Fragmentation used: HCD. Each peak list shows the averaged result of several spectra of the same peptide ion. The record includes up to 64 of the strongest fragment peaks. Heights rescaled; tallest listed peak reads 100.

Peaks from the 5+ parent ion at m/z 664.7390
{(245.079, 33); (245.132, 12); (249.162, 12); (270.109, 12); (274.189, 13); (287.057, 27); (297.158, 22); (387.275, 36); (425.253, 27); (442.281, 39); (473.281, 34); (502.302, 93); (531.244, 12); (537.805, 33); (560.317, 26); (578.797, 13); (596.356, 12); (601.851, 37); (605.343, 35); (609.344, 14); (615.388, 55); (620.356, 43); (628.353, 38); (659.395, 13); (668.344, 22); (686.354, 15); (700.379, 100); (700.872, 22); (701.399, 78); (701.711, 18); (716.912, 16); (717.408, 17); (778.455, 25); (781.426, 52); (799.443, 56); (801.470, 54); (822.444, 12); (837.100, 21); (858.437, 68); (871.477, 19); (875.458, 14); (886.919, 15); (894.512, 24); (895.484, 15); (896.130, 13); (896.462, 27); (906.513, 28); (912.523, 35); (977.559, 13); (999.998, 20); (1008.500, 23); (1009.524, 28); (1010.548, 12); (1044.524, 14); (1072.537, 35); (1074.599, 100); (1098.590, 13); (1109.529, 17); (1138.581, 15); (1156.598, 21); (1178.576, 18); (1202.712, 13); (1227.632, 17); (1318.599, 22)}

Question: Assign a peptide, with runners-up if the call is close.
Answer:
#1 EAIRESLLDEAQGADC[Carbamidomethyl]LM[Oxidation]VKPAGAYLDIVR, near certain, 99%

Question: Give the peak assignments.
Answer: 245.08 [internal DE] | 274.19 [y2] | 297.16 [internal PAGA] | 387.28 [y3] | 425.25 [y7^2] | 502.30 [y4] | 537.81 [y10^2] | 578.80 [b10^2] | 601.85 [y11^2] | 615.39 [y5] | 668.34 [b6-H2O] | 686.35 [b6] | 778.46 [y6] | 799.44 [b7] | 894.51 [b8-H2O] | 895.48 [b8-NH3] | 906.51 [y8] | 912.52 [b8] | 977.56 [y9] | 1009.52 [b9-H2O] | 1074.60 [y10] | 1138.58 [b10-H2O] | 1156.60 [b10] | 1202.71 [y11] | 1227.63 [b11]

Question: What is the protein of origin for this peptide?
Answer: Delta-aminolevulinic acid dehydratase (hemB, P0ACB2), residues 228 to 257.

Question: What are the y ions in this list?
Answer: y2, y3, y4, y5, y6, y7, y8, y9, y10 and y11.

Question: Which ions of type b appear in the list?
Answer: b6, b7, b8, b10 and b11.

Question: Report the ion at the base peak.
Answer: The identity of the m/z 1074.599 peak is y10: the last 10 residues (PAGAYLDIVR), charge 1+.